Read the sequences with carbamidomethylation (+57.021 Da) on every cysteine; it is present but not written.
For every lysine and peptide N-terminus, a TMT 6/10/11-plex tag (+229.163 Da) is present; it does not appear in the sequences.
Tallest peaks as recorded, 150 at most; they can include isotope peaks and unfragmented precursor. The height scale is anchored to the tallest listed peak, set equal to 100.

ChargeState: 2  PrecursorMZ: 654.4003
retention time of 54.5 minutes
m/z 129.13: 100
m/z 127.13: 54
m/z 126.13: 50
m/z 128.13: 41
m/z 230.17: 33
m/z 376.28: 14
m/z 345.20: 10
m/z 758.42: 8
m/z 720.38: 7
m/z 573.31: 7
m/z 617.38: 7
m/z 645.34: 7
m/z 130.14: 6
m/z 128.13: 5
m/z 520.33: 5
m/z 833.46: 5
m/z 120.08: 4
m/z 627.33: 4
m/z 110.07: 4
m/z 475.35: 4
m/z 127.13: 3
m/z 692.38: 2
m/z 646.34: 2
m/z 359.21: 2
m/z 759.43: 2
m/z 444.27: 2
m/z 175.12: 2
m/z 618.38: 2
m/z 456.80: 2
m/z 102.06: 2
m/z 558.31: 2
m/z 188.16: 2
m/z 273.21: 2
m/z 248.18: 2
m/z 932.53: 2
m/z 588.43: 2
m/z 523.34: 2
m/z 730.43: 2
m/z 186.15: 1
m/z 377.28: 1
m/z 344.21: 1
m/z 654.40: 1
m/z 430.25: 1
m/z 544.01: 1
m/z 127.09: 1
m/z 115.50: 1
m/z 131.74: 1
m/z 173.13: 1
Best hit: DVEFLVK
ID confidence: high
Mods: only the fixed ones; Monoisotopic mass: 1306.7902 Da; Explained intensity: 84%; Bond coverage: 6 of 6; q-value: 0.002; Precursor neutral mass: 1306.786 Da; Stretches of unproven order: none
Ions assigned: 376.28 y1; 475.35 y2; 588.43 y3; 345.20 b1; 444.27 b2; 573.31 b3; 720.38 b4; 833.46 b5; 932.53 b6; 692.38 a4; 654.40 parent 2+; 102.06 E immonium; 120.08 F immonium; 230.17 cleaved tag; 126.13 reporter ion; 127.13 reporter ion; 127.13 reporter ion; 128.13 reporter ion; 128.13 reporter ion; 129.13 reporter ion; 130.14 reporter ion; 377.28 y1 isotope
Likely also present: EAQSLISAAIEPGSK, charge 3, m/z 653.71; its peaks: 430.25 b2; 520.33 y3; 558.31 b3; 617.38 y4; 645.34 b4; 758.42 b5

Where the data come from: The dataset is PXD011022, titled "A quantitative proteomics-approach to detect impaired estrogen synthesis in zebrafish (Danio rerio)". This one is from Danio rerio. Tissue homogenized in urea/thiourea/CHAPS/TEAB; TCEP reduction, iodoacetamide alkylation, overnight trypsin digestion; TMT-6plex labelling and pooling; nanoLC gradient 5–95% acetonitrile, data-dependent acquisition on Q Exactive. Experimental condition: material: testis; time: 21 days exposure. Protein digestion was performed with trypsin. Instrument = Q Exactive.